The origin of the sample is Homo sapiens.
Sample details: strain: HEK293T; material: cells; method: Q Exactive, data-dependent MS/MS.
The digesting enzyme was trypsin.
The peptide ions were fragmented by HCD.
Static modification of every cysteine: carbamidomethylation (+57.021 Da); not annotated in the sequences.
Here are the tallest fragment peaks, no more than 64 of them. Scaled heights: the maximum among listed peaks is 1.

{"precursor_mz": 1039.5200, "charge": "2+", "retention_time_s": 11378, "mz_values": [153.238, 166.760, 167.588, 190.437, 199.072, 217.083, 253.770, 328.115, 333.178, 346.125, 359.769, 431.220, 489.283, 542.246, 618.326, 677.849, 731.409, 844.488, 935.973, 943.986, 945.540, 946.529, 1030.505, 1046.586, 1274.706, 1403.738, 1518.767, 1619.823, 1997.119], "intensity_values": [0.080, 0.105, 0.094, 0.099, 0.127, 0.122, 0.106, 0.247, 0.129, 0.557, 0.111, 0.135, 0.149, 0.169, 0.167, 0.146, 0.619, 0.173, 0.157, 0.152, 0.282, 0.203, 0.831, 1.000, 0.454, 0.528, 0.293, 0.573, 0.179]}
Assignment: ESELTDEDITTILERGEK
Confidence in the match: 0.90
Mods: none
Formula: C86H144N22O37
Monoisotopic mass: 2077.0063 Da
Mass error: +9.2 ppm
Share of listed intensity explained: 80%
Backbone bonds with an ion: 13 of 17
Species: Homo sapiens
Marked peaks:
333.18	y3+
489.28	y4+
618.33	y5+
731.41	y6+
844.49	y7+
945.54	y8+
1046.59	y9+
1274.71	y11+
1403.74	y12+
1518.77	y13+
1619.82	y14+
217.08	b2+
346.13	b3+
199.07	b2-H2O+
328.12	b3-H2O+
542.25	b5-H2O+
1030.51	precursor-H2O++